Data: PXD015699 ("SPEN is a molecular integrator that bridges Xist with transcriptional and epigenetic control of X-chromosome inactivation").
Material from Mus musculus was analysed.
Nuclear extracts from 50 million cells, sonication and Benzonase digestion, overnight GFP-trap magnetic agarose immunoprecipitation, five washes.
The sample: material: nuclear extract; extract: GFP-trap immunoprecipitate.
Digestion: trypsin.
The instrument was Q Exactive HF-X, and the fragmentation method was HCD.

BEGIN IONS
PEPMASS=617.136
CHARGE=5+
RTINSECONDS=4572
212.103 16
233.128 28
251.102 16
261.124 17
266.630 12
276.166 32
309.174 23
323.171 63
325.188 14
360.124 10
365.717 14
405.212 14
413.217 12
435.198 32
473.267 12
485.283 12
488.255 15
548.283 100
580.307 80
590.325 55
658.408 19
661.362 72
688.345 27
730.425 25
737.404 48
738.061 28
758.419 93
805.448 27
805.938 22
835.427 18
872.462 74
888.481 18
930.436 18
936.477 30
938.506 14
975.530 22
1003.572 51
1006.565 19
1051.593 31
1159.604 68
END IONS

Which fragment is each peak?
{"276.166": "y2 +TR", "405.212": "y3 +E", "590.325": "y5 +GK", "661.362": "y6 +A", "975.530": "y9 +SNL", "1159.604": "y11 +PS", "580.307": "y11(2+)", "737.404": "y20(3+)", "435.198": "b3 +DYR", "548.283": "b4 +I", "323.171": "b5(2+) +P", "758.419": "b6 +L", "872.462": "b7 +N", "251.102": "a2", "730.425": "a6", "212.103": "internal NP", "233.128": "internal PY-CO", "261.124": "internal PY", "325.188": "internal PLN"}

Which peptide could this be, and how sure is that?
DYRIPLNPYLNLHSLLPSSNLAGKETR, confident

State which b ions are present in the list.
b3, b4, b5, b6 and b7.

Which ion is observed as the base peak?
The ion b4 gives the peak at m/z 548.283; it corresponds to the first 4 residues (DYRI), charge 1+.

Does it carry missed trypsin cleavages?
2: after R3 and K24.